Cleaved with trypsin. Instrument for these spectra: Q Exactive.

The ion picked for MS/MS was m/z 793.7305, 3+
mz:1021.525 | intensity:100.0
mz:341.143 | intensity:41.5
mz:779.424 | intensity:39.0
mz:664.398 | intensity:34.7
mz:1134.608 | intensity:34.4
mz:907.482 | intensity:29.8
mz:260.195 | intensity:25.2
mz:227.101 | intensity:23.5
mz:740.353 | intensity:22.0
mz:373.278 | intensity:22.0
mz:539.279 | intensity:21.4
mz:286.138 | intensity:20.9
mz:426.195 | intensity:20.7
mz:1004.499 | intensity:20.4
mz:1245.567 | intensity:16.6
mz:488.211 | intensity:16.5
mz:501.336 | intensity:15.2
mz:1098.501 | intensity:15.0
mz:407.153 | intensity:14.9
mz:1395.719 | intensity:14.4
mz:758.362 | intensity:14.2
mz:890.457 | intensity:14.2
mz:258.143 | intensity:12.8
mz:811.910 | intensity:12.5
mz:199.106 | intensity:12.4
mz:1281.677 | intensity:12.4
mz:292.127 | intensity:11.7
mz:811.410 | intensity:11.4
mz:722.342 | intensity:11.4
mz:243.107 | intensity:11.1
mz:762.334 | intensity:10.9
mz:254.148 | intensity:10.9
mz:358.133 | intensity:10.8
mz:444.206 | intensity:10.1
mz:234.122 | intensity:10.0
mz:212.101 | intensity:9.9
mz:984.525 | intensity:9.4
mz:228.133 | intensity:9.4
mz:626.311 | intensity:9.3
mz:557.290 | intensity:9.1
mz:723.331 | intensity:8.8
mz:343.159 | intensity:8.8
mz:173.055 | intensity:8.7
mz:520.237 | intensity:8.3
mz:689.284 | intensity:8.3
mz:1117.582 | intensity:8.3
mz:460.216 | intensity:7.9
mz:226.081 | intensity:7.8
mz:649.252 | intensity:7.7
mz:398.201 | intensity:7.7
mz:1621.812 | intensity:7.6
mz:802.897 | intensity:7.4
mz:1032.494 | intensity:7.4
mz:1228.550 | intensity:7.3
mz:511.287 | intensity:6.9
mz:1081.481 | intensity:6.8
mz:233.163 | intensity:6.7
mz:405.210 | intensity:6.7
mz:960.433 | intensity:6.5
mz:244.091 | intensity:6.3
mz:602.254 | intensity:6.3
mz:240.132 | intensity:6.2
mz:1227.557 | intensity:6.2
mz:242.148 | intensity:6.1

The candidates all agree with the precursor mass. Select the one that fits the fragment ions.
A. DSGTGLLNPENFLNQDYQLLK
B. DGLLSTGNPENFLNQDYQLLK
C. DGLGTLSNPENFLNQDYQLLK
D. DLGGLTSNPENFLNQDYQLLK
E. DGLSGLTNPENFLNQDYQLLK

C
The matched b and y ions number 15 for A, 17 for B, 20 for C, 18 for D and 17 for E.

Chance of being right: 99%
Peak labels: {"260.20": "y2", "373.28": "y3", "501.34": "y4", "664.40": "y5", "779.42": "y6", "907.48": "y7", "1021.53": "y8", "1134.61": "y9", "1281.68": "y10", "1395.72": "y11", "1621.81": "y13", "811.41": "y13 2+", "173.06": "b2", "286.14": "b3", "343.16": "b4", "444.21": "b5", "557.29": "b6", "758.36": "b8", "1098.50": "b11", "1245.57": "b12", "890.46": "y7-NH3", "1004.50": "y8-NH3", "1117.58": "y9-NH3", "802.90": "y13-NH3 2+", "426.20": "b5-H2O", "539.28": "b6-H2O", "626.31": "b7-H2O", "740.35": "b8-H2O", "1081.48": "b11-NH3", "1227.56": "b12-H2O", "1228.55": "b12-NH3", "258.14": "a3", "199.11": "internal-PE-CO", "212.10": "internal-NP", "226.08": "internal-EN-H2O", "227.10": "internal-PE", "228.13": "internal-LN", "242.15": "internal-QL", "243.11": "internal-NQ", "244.09": "internal-EN", "292.13": "internal-YQ", "341.14": "internal-NPE", "358.13": "internal-NQD", "405.21": "internal-YQL", "407.15": "internal-QDY", "488.21": "internal-PENF", "520.24": "internal-DYQL", "811.91": "y13 2+ 13C"}